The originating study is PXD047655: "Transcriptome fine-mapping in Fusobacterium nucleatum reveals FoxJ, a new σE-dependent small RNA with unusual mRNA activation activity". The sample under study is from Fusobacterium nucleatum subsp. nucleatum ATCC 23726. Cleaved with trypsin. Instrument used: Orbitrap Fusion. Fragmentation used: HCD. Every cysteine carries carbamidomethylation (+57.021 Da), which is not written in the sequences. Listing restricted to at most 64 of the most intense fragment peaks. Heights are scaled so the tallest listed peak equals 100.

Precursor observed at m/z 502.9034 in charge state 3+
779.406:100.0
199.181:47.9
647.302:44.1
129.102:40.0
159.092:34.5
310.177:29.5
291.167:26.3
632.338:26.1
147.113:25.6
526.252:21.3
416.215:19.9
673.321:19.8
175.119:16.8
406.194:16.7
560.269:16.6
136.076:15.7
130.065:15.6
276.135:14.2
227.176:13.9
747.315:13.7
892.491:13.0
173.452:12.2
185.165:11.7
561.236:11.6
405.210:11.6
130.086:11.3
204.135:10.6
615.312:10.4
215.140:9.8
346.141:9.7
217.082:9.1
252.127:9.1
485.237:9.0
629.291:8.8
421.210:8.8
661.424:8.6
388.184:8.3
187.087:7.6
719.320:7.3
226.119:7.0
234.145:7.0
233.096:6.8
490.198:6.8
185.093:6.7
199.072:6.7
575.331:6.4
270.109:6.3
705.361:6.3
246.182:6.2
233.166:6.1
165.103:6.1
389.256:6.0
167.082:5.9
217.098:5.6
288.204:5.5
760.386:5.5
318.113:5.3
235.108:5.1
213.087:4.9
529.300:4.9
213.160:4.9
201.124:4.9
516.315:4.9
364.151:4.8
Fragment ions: 129.102 y1-H2O+, 130.086 y1-NH3+, 147.113 y1+, 159.092 imm W, 226.119 b2-H2O+, 234.145 y2+, 252.127 y5++, 270.109 GPN(+0.98) internal, 291.167 y3+, 318.113 MDA internal, 388.184 y4-H2O+, 406.194 y4+, 485.237 y5-H2O+, 490.198 b4+, 560.269 y6+, 561.236 b5+, 629.291 y7-H2O+, 647.302 y7+, 719.320 a6+, 747.315 b6+, 760.386 y8+
Peptide call: DKMDAWLSGPN(+0.98)GSK, probability 0.95
Modifications: deamidation on N11; Molecular formula: C64H99N17O23S; Calculated monoisotopic mass: 1505.6820 Da; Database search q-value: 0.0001; Source protein: D-galactose/methyl-galactoside binding periplasmic protein MglB (mglB, D5RD12); Location: 225-238; Observed mass: 1505.688 Da